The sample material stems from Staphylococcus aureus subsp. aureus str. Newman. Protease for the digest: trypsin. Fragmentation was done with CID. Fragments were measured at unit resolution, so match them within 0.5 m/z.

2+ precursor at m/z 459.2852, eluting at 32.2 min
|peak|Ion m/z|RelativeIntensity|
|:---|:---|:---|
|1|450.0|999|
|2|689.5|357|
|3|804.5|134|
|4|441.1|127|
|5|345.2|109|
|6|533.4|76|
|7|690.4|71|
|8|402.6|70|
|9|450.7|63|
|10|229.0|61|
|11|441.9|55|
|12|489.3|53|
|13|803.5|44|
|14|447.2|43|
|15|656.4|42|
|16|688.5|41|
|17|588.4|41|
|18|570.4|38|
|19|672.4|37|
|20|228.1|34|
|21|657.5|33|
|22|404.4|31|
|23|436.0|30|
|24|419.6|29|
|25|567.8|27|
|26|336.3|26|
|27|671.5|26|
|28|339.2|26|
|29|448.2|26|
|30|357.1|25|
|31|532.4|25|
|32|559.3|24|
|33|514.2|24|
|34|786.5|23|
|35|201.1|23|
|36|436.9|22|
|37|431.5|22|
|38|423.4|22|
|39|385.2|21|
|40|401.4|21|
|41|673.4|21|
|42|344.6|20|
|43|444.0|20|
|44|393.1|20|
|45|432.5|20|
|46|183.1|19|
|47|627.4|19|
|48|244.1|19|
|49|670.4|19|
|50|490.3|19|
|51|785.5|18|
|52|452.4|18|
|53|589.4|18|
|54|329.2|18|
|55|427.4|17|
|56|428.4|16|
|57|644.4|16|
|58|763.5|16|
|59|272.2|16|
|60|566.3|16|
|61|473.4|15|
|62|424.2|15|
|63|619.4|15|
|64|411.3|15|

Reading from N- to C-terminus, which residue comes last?
K, that is, lysine.

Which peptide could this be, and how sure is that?
IDGVEIK(+8.01)K(+8.01) (prob. 99%)

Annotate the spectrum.
y(3) 404.4
y(4) 533.4
y(6) 689.5
y(6)++ 345.2
y(7) 804.5
b(4) 385.2
b(5) 514.2
y(6)-H2O 671.5
y(6)-NH3 672.4
y(7)-H2O 786.5
a(2) 201.1
parent-H2O++ 450.0
y(6)-NH3 13C 673.4
y(6) 13C 690.4

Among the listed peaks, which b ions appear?
b4 and b5.

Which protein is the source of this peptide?
Uncharacterized protein SAV1226 (SAV1226, Q99UP2), residues 458 to 465.

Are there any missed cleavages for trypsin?
It has none.